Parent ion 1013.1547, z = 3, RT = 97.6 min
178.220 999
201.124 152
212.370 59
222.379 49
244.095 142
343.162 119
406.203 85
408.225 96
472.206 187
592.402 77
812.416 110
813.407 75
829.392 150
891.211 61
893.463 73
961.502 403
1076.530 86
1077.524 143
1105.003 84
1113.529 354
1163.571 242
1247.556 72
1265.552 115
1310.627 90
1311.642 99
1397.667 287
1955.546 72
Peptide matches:
1. DINELNLPK[+114.0429]TC[+57.0215]DISFSDPDDLLNFK, 90%
Modifications: a diglycine remnant of ubiquitin on K9 and carbamidomethylation on C11 | Chemical formula: C132H205N33O47S | Calculated mass: 3036.4386 Da | Mass error: +1.2 ppm | Share of listed intensity explained: 56% | Bonds covered: 9 of 24 | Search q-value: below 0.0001 | Source protein: NEDD8-conjugating enzyme Ubc12 (UBE2M, P61081) | Protein positions: 37-61 | Organism: Homo sapiens | Residues whose order the peaks leave open: D1-N3, L5-L7, P8-I13, P18-L22, N23-K25
Fragment assignments: a2 = 201.124; int NE = 244.095; b3 = 343.162; y3 = 408.225; b4 = 472.206; b7 = 812.416; int PK[+114.0429]TC[+57.0215]DI = 829.392; y8 = 961.502; y9 = 1076.530; y18-NH3++ = 1105.003; y18++ = 1113.529; y10 = 1163.571; y11 = 1310.627; y12 = 1397.667

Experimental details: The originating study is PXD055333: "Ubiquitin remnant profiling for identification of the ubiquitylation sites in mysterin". Taxonomy: Homo sapiens. The sample: strain: HEK293T; material: cells; genotype: mysterin RING finger and RZ finger mutant (H4014N/H4509A) overexpression; extract: K-ε-GG ubiquitin remnant peptide enrichment. The proteins were cleaved with trypsin. Fragmentation was carried out by HCD, with Orbitrap Fusion Lumos as the instrument.